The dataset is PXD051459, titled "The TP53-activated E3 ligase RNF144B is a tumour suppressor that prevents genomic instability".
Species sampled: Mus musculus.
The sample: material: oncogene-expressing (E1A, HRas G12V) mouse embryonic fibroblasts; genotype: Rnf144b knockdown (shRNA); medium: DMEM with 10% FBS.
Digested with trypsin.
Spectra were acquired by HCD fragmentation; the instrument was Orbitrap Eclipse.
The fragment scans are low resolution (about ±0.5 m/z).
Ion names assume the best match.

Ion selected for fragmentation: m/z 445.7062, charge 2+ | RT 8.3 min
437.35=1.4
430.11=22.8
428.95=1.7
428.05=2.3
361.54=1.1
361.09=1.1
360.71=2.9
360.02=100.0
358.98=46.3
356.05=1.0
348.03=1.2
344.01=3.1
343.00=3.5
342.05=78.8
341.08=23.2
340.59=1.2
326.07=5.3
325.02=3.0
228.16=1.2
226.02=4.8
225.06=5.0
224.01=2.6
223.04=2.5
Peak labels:
- y3-18 or b4-18, 342.05
- y3 or b4, 360.02
Proposed peptide: QSSGNGMIP
ID confidence: 50%